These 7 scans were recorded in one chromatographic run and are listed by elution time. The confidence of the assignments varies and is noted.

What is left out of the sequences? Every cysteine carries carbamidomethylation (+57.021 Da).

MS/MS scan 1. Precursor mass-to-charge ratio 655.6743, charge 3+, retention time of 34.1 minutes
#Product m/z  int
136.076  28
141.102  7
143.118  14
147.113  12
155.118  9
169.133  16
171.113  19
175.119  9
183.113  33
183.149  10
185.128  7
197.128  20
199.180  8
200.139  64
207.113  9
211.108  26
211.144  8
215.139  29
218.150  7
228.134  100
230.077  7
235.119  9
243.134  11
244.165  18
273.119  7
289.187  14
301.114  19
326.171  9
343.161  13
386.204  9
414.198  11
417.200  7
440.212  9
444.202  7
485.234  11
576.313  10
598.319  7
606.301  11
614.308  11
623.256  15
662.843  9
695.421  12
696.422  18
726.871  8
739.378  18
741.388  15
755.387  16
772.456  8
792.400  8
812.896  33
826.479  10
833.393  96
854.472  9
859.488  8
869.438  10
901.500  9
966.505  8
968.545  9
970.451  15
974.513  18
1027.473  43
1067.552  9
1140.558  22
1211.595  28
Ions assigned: y1 +R = 175.119, y6 = 623.256, y8 +PL = 833.393, y8++ = 417.200, y9 +H = 970.451, y10 +G = 1027.473, y11 +L = 1140.558, y12 +A = 1211.595, y12++ = 606.301, y13++ +I = 662.843, y15++ +GA = 726.871, y16++ +G = 755.387, y17++ +N(+0.98) = 812.896, y18++ +L = 869.438, b2 +IN = 228.134, b2-NH3 = 211.108, a2 = 200.139, LG-CO internal = 143.118, LG internal = 171.113, PL-CO internal = 183.149, AI internal = 185.128, PL internal = 211.144, N(+0.98)GG internal = 230.077, HP internal = 235.119, N(+0.98)GGA internal = 301.114, NLN(+0.98) internal = 343.161
Proposed sequence: INLN(+0.98)GGAIALGHPLGCSGSR (prob. 0.90)
Calculated monoisotopic mass: 1963.9898 Da
Precursor mass error: +5.7 ppm
Taxon: Aliivibrio salmonicida

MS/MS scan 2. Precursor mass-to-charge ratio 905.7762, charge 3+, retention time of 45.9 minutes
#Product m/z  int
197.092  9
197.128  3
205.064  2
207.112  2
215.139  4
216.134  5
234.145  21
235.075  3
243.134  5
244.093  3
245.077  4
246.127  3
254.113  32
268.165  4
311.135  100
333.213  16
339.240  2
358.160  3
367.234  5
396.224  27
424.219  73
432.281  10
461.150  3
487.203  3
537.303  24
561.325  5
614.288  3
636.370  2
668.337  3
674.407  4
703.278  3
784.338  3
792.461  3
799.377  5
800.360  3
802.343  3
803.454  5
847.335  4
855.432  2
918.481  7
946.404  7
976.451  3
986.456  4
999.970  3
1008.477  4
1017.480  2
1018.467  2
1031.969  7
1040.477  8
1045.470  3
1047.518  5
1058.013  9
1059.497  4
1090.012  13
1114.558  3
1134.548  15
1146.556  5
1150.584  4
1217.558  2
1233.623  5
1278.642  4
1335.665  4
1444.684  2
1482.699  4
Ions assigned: y2 +SK = 234.145, y3 +V = 333.213, y4 +V = 432.281, y5 +E = 561.325, y6 +L = 674.407, y7 +E = 803.454, y8 +D = 918.481, y9 +E = 1047.518, y10 +S = 1134.548, y11 +V = 1233.623, y17++ = 976.451, y18++ +Q = 1040.477, y19++ +V = 1090.012, y20++ +L = 1146.556, b2 +VN(-17.03) = 197.092, b3 +G = 254.113, b4 +G = 311.135, b5 +L = 424.219, b6 +L = 537.303, b7 +V = 636.370, b11 = 1150.584, b12 +Q = 1278.642, b13 +G = 1335.665, b13++ = 668.337, b14 +M(+15.99) = 1482.699, y2-H2O = 216.134, y18-CH4SO++ = 1008.477, y18-NH3++ = 1031.969, y19-CH4SO++ = 1058.013, y20-CH4SO++ = 1114.558, a5 = 396.224, GM(+15.99) internal = 205.064, EL-CO internal = 215.139, EL internal = 243.134, QD internal = 244.093, ED internal = 245.077, DEL internal = 358.160, SEDE internal = 461.150, EDEL internal = 487.203
Proposed sequence: VN(-17.03)GGLLVQDRDQGM(+15.99)VSEDELEVVSK (prob. 0.75); or none of these (prob. 0.25)

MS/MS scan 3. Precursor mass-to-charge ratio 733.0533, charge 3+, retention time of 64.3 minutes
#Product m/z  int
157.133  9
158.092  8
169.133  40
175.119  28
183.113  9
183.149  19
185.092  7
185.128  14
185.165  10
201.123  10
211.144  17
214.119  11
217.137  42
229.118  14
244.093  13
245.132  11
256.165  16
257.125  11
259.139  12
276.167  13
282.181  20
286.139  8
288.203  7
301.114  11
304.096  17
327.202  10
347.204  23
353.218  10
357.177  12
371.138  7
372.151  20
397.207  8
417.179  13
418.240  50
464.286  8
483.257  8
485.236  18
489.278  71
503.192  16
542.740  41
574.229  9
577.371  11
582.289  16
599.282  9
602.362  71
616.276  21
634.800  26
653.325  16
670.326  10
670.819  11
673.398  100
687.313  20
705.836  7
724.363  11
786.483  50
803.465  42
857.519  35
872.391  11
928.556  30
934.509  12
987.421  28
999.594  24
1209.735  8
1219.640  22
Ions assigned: y1 +R = 175.119, y2 +T = 276.167, y3 +A = 347.204, y4 +A = 418.240, y5 +A = 489.278, y6 +L = 602.362, y7 +A = 673.398, y8 +L = 786.483, y9 +A = 857.519, y10 +A = 928.556, y11 +A = 999.594, y13 +PL = 1209.735, b2 +ID = 229.118, b3 +Q = 357.177, b4 +Q = 485.236, b5 +M = 616.276, b6 +A = 687.313, b8 +GQ = 872.391, b9 +D = 987.421, y1-NH3 = 158.092, y2-NH3 = 259.139, a2 = 201.123, LA-CO internal = 157.133, PL-CO internal = 183.149, LA internal = 185.128, PL internal = 211.144, AAA internal = 214.119, DQ internal = 244.093, LAA internal = 256.165, QQ internal = 257.125, PLA internal = 282.181, GQD internal = 301.114, LAAA internal = 327.202, PLAA internal = 353.218, DQQ internal = 372.151, DPLA internal = 397.207, DQQM internal = 503.192
Proposed sequence: IDQQMAGQDPLAAALALAAATR at M+1 (prob. 0.99)
Calculated monoisotopic mass: 2195.1369 Da
Taxon: Aliivibrio salmonicida

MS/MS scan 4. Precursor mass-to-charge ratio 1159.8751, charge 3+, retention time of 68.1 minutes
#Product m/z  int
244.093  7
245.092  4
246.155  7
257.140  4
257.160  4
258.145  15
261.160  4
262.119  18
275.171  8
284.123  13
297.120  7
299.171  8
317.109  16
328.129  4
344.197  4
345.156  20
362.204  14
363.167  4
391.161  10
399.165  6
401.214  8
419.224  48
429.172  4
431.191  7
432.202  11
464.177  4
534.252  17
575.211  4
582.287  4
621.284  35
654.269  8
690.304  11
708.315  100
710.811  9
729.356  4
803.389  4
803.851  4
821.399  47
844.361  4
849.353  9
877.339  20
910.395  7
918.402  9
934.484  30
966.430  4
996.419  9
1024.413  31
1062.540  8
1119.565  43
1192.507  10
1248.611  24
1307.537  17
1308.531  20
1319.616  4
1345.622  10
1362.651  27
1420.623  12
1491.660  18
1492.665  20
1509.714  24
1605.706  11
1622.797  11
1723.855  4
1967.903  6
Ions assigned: y2 +QK = 275.171, y3 +S = 362.204, y4 +G = 419.224, y5 +D = 534.252, y6 +S = 621.284, y7 +S = 708.315, y8 +L = 821.399, y9 +L = 934.484, y10 +Q = 1062.540, y11 +G = 1119.565, y12 +E = 1248.611, y13 +N = 1362.651, y14 +F = 1509.714, y15 +L = 1622.797, y16 +T = 1723.855, b3 +SND = 317.109, b4 +F = 464.177, b7 +EFH = 877.339, b8 +F = 1024.413, b10 +PA = 1192.507, b11 +D = 1307.537, b11++ = 654.269, b12 +L = 1420.623, b12++ = 710.811, b13 +A = 1491.660, b14 +N = 1605.706, y2-H2O = 257.160, y2-NH3 = 258.145, y3-H2O = 344.197, y4-H2O = 401.214, y7-H2O = 690.304, y8-H2O = 803.389, y13-NH3 = 1345.622, b5-H2O = 575.211, b16-H2O++ = 918.402, a7 = 849.353, a8 = 996.419, NE internal = 244.093, LF internal = 261.160, NF internal = 262.119, PAD internal = 284.123, LAN internal = 299.171, NFT-H2O internal = 345.156, NFT internal = 363.167, FNE internal = 391.161, NEGQ internal = 429.172, FPAD internal = 431.191, FHF internal = 432.202, PADLAN internal = 582.287, b11 M+1 = 1308.531, b13 M+1 = 1492.665
Proposed sequence: SNDFEFHFPADLANFTLFNEGQLLSSDGSQK at M+2 (prob. 0.95)
Calculated monoisotopic mass: 3474.6004 Da
Taxon: Aliivibrio salmonicida

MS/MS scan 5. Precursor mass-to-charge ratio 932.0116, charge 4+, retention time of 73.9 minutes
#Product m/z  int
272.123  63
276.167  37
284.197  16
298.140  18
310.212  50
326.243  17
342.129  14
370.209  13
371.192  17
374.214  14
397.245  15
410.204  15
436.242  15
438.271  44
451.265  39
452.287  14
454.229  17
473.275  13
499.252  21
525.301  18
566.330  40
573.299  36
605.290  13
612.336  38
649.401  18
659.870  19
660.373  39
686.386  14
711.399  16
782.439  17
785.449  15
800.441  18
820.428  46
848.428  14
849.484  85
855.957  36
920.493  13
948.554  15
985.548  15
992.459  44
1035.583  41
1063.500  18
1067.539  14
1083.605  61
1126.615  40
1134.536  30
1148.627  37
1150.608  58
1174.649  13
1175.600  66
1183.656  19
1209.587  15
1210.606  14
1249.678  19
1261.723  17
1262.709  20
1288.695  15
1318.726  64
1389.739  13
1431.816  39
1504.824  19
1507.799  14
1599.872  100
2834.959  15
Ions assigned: y4 = 436.242, y5 +H = 573.299, y6 +L = 686.386, y7 +V = 785.449, y11 = 1175.600, y12 +L = 1288.695, y13 +T = 1389.739, y15 +PL = 1599.872, y15++ = 800.441, y21++ = 1126.615, b3 +AAE = 272.123, b4 +V = 371.192, b6 +GA = 499.252, b7 +L = 612.336, b8 +V = 711.399, b9 +A = 782.439, y16-NH3++ = 855.957, y22-NH3++ = 1174.649, b5-H2O = 410.204, ALV internal = 284.197, PVL internal = 310.212, LQQ internal = 370.209, LSPV internal = 397.245, PVLQ internal = 438.271, PVLQQ internal = 566.330
Proposed sequence: AAEVGALVAVDNTFLSPVLQQPLTLGADFVLHSTTK at M+2 (prob. 0.75); or AAEVGALVAVDNTFLSPVLQ(+0.98)QPLTLGADFVLHSTTK at M+1 (prob. 0.05); or AAEVGALVAVDNTFLSPVLQQ(+0.98)PLTLGADFVLHSTTK at M+1 (prob. 0.05); or none of these (prob. 0.15)
Taxon: Aliivibrio salmonicida

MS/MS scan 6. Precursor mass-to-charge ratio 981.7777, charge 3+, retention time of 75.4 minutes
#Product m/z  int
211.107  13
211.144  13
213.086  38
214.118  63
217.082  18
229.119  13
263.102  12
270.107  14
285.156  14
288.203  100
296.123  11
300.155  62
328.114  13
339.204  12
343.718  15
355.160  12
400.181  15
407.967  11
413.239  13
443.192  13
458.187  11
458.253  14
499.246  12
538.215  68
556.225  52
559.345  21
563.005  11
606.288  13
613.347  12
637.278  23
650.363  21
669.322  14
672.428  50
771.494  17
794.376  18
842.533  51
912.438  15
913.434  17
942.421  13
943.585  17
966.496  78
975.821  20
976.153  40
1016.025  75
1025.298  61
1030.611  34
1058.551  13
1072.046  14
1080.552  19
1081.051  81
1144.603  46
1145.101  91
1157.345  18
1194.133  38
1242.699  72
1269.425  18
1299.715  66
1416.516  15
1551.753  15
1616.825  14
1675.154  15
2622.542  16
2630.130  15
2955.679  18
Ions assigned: y5 = 559.345, y6 +L = 672.428, y7 +V = 771.494, y8 +A = 842.533, y9 +T = 943.585, y10 +S = 1030.611, y12 +PD = 1242.699, y13 +G = 1299.715, y13++ = 650.363, b2 +NV = 214.118, b3 +A = 285.156, b4 +D = 400.181, b5 +V = 499.246, b9 = 1025.298, b11 +MI = 1269.425, GPD internal = 270.107, LAD internal = 300.155, LADI internal = 413.239
Proposed sequence: NVADVQDDDMIFDLGPDSTAVLADIIK with an iron(III) ion in place of three protons (+52.911 Da); the site is not settled (prob. 0.90)
Taxon: Aliivibrio salmonicida

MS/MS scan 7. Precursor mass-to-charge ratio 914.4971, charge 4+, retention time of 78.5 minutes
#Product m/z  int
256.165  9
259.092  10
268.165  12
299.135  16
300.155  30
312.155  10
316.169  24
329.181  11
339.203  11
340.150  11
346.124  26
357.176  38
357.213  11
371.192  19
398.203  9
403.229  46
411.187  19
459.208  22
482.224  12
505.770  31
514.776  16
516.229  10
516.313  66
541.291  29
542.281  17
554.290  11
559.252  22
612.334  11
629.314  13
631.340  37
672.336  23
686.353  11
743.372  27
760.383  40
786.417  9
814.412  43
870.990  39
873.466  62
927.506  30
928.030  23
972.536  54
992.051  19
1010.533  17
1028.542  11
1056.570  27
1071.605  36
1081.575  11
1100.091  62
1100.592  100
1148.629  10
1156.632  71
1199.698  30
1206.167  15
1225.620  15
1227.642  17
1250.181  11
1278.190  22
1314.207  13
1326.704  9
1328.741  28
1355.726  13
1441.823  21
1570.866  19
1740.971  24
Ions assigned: y4 = 403.229, y5 +L = 516.313, y6 +D = 631.340, y7 +E = 760.383, y8 +L = 873.466, y9 +V = 972.536, y10 +V = 1071.605, y11 +K = 1199.698, y12 +E = 1328.741, y13 +L = 1441.823, y14 +E = 1570.866, y16 +GL = 1740.971, y16++ = 870.990, y18++ +EI = 992.051, y19++ +E = 1056.570, y20++ +S = 1100.091, y21++ +I = 1156.632, y22++ +V = 1206.167, y24++ +GS = 1278.190, b3 +AML = 316.169, b5 +QD = 559.252, b6 +I = 672.336, b7 +A = 743.372, b8 +A = 814.412, b10 +LT = 1028.542, y3-NH3 = 329.181, y26-NH3++ = 1355.726, b10-H2O = 1010.533, b11-H2O = 1081.575, b13-H2O = 1225.620, a8 = 786.417, IAA internal = 256.165, EE internal = 259.092, DIA internal = 300.155, EKV-H2O internal = 339.203, SEE internal = 346.124, LQD internal = 357.176, EKV internal = 357.213, DIAA internal = 371.192, ISEE internal = 459.208, y20++ M+1 = 1100.592
Proposed sequence: AMLQDIAALTAGSVISEEIGLELEKVVLEDLGQAK at M+1 (prob. 0.99)
Calculated monoisotopic mass: 3652.9485 Da
Taxon: Aliivibrio salmonicida

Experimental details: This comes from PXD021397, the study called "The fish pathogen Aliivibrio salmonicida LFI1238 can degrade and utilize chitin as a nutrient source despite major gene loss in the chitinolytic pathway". The sample was prepared from Aliivibrio salmonicida LFI1238. The study tests whether the fish pathogen Aliivibrio salmonicida LFI1238 can degrade and use chitin despite gene decay in its chitinolytic pathway. Proteomics was done on cultures grown on beta-chitin as the sole carbon source, split into supernatant, cell pellet and substrate-bound fractions, to detect the chitinase and lytic polysaccharide monooxygenases. Experimental condition: strain: LFI1238; medium: minimal medium with 1% beta-chitin as sole carbon source; time: mid-exponential phase. Protease: trypsin. Acquisition: HCD on Q Exactive.